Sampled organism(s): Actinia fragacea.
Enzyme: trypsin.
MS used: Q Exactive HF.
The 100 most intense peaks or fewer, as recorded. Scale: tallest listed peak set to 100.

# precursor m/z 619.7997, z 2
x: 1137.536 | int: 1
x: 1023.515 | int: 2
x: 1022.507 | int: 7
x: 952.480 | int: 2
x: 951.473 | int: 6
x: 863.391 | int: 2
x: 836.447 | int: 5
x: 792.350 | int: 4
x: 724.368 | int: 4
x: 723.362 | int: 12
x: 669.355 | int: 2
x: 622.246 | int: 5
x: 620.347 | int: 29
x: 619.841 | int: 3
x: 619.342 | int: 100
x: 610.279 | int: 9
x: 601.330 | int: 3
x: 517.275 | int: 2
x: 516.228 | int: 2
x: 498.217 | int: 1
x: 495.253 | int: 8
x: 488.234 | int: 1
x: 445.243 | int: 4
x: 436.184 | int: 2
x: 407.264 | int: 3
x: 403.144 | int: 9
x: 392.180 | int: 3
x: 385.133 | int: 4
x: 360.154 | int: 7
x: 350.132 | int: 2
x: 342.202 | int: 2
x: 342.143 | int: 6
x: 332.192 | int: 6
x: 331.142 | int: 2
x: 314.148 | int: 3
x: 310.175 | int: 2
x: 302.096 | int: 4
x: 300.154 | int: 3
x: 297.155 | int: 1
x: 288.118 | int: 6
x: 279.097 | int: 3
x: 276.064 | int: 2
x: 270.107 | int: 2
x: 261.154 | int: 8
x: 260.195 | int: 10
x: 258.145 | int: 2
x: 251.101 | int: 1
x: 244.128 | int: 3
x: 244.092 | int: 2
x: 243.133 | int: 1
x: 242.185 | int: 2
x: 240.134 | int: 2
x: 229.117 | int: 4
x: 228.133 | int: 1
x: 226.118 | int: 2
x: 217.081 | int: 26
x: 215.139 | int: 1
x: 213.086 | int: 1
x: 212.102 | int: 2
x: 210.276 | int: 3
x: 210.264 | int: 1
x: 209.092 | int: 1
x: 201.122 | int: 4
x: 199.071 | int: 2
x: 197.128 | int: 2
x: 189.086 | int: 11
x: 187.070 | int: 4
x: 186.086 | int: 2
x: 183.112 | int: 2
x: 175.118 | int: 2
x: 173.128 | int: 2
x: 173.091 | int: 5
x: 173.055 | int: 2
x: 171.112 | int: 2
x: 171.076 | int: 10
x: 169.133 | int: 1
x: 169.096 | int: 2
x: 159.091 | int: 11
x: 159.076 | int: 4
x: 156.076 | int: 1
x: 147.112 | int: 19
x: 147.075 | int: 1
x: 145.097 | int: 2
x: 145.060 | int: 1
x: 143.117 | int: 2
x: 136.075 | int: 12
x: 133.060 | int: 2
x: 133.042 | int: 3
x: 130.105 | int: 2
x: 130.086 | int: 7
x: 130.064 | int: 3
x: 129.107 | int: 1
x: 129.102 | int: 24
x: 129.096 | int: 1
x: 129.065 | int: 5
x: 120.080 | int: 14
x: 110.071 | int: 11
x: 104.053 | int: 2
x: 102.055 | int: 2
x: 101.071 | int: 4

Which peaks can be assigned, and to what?
129.10: y1-H2O | 130.09: y1-NH3 | 136.08: imm Y | 147.11: y1 | 189.09: a2 | 199.07: b2-H2O | 217.08: b2 | 244.13: y2-NH3 | 261.15: y2 | 270.11: b3-H2O | 288.12: b3 | 300.15: int ADI | 302.10: int DAD | 332.19: y3 | 342.20: int DII | 350.13: int DYA | 385.13: b4-H2O | 392.18: int IDY | 403.14: b4 | 488.23: a5 | 495.25: y4 | 498.22: b5-H2O | 516.23: b5 | 610.28: y5 | 723.36: y6 | 724.37: y6+i | 836.45: y7 | 951.47: y8 | 952.48: y8+i | 1022.51: y9 | 1023.52: y9+i | 1137.54: y10

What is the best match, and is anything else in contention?
* TDADIIDYANK: 0.99

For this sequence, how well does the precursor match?
The error is +1.8 ppm, given a calculated m/z of 619.7986.

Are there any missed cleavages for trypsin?
Count: 0.

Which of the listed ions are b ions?
b2, b3, b4 and b5.

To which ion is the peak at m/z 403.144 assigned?
m/z 403.144 = b4; the first 4 residues (TDAD), charge 1+.